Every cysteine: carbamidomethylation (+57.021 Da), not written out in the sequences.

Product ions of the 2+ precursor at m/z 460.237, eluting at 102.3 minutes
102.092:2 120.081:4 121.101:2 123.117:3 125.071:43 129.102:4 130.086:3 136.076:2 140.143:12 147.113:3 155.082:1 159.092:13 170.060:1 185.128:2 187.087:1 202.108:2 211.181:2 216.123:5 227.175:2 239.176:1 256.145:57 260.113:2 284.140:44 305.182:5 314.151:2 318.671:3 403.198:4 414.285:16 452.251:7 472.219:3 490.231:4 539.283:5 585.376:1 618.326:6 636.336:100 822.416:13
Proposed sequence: PWPSFGTK, 0.99
Modifications: none
Monoisotopic mass: 918.4600 Da
Share of listed intensity explained: 72%
Bond coverage: 6 of 7
Source protein: Epsin-2 (EPN2, O95208)
Location: 378-385
Residues whose order the peaks leave open: G6-T7
Identified fragments: y1 (147.11); y3 (305.18); y4 (452.25); y5 (539.28); y6 (636.34); y6^2 (318.67); y7 (822.42); b2 (284.14); y1-H2O (129.10); y1-NH3 (130.09); y6-H2O (618.33); y7-NH3^2 (403.20); a2 (256.15); internal PSFGT (490.23); imm F (120.08); imm W (159.09)

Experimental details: Source organism: Homo sapiens. Recorded for this sample: material: cells; strain: 143B.TK- and its rho0 derivative (mixed); method: SILAC labelling, Q Exactive; silac mix: rho0 cells versus parental 143B.TK- cells. Dissociation method: HCD.